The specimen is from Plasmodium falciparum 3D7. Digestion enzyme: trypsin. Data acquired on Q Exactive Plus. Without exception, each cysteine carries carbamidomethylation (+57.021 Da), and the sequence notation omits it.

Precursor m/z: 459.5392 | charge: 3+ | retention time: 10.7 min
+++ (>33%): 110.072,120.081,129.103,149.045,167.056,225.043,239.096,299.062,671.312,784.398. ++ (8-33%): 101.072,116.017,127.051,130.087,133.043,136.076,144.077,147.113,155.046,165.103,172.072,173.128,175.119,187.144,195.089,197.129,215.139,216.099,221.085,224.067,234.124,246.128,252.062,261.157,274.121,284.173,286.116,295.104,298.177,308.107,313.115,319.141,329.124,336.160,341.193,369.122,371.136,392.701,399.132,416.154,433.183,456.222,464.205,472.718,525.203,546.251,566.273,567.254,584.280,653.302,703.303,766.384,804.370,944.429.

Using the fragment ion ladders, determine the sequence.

From precursor m/z 459.5392 and charge 3+, the neutral mass comes to 1375.596 Da.

y ladder, read from the C-terminal end, beginning with water plus a proton (19.018):
y1 147.113: +128.095 = K
y2 284.173: +137.060 = H
y3 341.193: +57.020 = G
y4 456.222: +115.029 = D
y5 584.280: +128.058 = Q
y6 671.312: +87.032 = S
y7 784.398: +113.086 = L/I
y8 944.429: +160.031 = C(+57.02)
From the last y ion to the intact peptide (MH+): 432.17 = residues not identified by this step

The b series goes from the N-terminus, and its starting value is a proton (1.007):
b2 172.072: +171.065 = tentatively G + N, order unknown
b3 286.116: +114.044 = N
b4 433.183: +147.067 = F

That gives [gap 171.065]NFCLSQDGHK; these steps do not settle the rest. Read L as L or I.

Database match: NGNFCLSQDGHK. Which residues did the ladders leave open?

The gap of 171.065 is NG, calculated 171.064.
Total: 1375.594 Da calculated, 1375.596 Da from the precursor.

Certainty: 0.99
Peak annotations:
101.072: imm. Q
110.072: imm. H
120.081: imm. F
129.103: y1-H2O+
130.087: y1-NH3+
133.043: imm. C(cam)
144.077: a2+
147.113: y1+
155.046: b2-NH3+
172.072: b2+
195.089: internal GH
216.099: internal SQ
246.128: internal CL-CO
274.121: internal CL
284.173: y2+
286.116: b3+
308.107: internal FC
319.141: internal GNF
336.160: y6++
341.193: y3+
392.701: y7++
416.154: b4-NH3+
433.183: b4+
456.222: y4+
464.205: y8-NH3++
472.718: y8++
546.251: y9++
566.273: y5-H2O+
567.254: y5-NH3+
584.280: y5+
653.302: y6-H2O+
671.312: y6+
766.384: y7-H2O+
784.398: y7+
944.429: y8+